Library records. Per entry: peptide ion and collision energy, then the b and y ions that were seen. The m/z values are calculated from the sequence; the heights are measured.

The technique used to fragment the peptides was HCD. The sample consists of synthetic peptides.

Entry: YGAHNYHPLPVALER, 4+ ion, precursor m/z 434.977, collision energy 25
175.119=10 y1+
209.126=7 y3++
244.645=3 y4++
304.162=26 y2+
342.706=13 y6++
351.835=9 b9+++
384.186=2 b10+++
417.246=52 y3+
422.180=16 b7++
470.707=12 b8++
488.283=71 y4+
525.279=1 y14+++
527.249=100 b9++
575.775=17 b10++
587.351=8 y5+
625.309=32 b11++
660.828=11 b12++
684.404=12 y6+
706.294=1 b6+
843.353=13 b7+
1053.490=8 b9+

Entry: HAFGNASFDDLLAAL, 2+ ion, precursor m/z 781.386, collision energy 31
132.102=20 y1+
203.139=28 y2+
209.103=7 b2+
274.176=9 y3+
343.156=3 b7++
356.172=4 b3+
387.260=2 y4+
413.193=2 b4+
416.690=7 b8++
474.204=7 b9++
527.236=7 b5+
531.717=48 b10++
588.259=44 b11++
598.273=27 b6+
644.801=16 b12++
680.320=6 b13++
685.305=22 b7+
832.374=8 b8+
947.401=7 b9+
1062.427=97 b10+
1175.512=100 b11+
1288.596=18 b12+
1359.633=11 b13+
1430.670=2 b14+

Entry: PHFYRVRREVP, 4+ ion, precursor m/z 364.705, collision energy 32
235.119=11 b2+
328.696=2 y5++
358.877=3 y8+++
378.230=2 y6++
407.900=45 y9+++
447.583=3 b10+++
453.586=100 y10+++
456.280=2 y7++
500.283=6 y4+
537.812=11 y8++
611.346=17 y9++

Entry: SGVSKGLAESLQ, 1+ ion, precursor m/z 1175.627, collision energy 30
147.076=7 y1+
244.129=16 b3+
260.160=12 y2+
331.161=26 b4+
459.256=31 b5+
516.278=58 b6+
629.362=100 b7+
700.399=68 b8+
717.378=23 y7+
829.441=76 b9+
845.473=43 y8+
916.473=38 b10+
932.505=49 y9+
1029.557=79 b11+

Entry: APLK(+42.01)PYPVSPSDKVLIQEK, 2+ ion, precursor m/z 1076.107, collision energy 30
147.113=3 y1+
169.097=14 b2+
276.155=3 y2+
282.181=10 b3+
404.214=14 y3+
452.287=100 b4+
517.298=11 y4+
549.340=5 b5+
630.382=14 y5+
712.403=22 b6+
720.409=35 y13++
761.419=3 b14++
817.961=3 b15++
850.467=32 y15++
857.545=16 y7+
908.524=4 b8+
935.520=30 y16++
995.556=10 b9+
1040.588=5 y18++
1156.657=19 y10+
1243.689=17 y11+
1422.763=3 b13+
1439.810=51 y13+
1602.874=4 y14+
1699.927=82 y15+

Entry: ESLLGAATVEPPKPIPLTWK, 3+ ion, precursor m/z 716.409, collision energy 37
147.113=23 y1+
217.082=35 b2+
330.166=26 b3+
333.192=28 y2+
434.240=21 y3+
491.808=4 y8++
540.334=3 y9++
547.324=4 y4+
588.861=57 y10++
644.377=81 y5+
753.440=3 y13++
788.958=5 y14++
852.988=9 y16++
854.513=52 y7+
982.608=9 y8+
1079.661=19 y9+
1176.714=100 y10+
1305.757=11 y11+
1404.825=7 y12+

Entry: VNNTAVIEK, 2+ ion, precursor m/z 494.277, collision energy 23
147.113=8 y1+
214.119=62 b2+
276.155=13 y2+
328.162=10 b3+
387.721=4 y7++
389.239=18 y3+
429.209=7 b4+
444.743=18 y8++
488.308=13 y4+
500.246=4 b5+
559.345=34 y5+
599.315=3 b6+
660.393=30 y6+
712.399=2 b7+
774.436=100 y7+
841.441=2 b8+
888.479=46 y8+